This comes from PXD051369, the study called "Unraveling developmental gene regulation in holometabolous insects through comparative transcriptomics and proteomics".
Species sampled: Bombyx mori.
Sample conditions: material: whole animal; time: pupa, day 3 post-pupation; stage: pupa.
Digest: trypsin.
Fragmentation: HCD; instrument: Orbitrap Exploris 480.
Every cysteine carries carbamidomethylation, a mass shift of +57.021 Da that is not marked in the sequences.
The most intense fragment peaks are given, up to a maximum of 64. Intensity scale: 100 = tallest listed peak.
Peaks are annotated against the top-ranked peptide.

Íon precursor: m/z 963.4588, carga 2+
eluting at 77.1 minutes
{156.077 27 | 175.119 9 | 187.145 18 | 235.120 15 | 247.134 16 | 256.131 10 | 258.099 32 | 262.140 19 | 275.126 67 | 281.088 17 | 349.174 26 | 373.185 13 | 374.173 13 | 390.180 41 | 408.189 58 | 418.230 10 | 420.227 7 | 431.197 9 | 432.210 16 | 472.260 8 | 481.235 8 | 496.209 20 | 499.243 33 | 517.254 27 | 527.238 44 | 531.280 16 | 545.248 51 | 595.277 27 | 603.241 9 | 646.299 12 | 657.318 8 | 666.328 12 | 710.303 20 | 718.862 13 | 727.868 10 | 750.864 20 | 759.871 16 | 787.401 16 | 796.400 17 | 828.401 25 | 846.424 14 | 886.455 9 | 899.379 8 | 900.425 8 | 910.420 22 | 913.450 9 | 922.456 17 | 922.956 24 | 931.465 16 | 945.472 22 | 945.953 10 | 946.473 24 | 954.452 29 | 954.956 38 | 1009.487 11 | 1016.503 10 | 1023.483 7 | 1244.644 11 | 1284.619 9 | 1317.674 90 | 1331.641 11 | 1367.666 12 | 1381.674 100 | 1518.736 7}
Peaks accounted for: {"262.140": "y2 +DK", "349.174": "y3 +S", "496.209": "y4 +M(ox)", "595.277": "y5 +V", "710.303": "y6 +D", "910.420": "y8 +SI", "1009.487": "y9 +V", "1284.619": "y11 +FQ", "1381.674": "y12 +P", "1518.736": "y13 +H", "759.871": "y13 2+", "828.401": "y14 2+ +H", "1016.503": "b8", "1331.641": "b11 +SID", "666.328": "b11 2+", "432.210": "y4-CH4SO", "531.280": "y5-CH4SO", "846.424": "y8-CH4SO", "1317.674": "y12-CH4SO", "727.868": "y13-CH4SO 2+", "750.864": "y13-H2O 2+", "796.400": "y14-CH4SO 2+", "900.425": "b7-NH3", "657.318": "b11-H2O 2+", "931.465": "p-CH4SO 2+", "954.452": "p-H2O 2+", "954.956": "p-NH3 2+", "472.260": "int. PFQV"}
Peptide call: (carb)-LNHHPFQVSIDVM(ox)SDK
How sure: likely
Precursor neutral mass: 1924.903 Da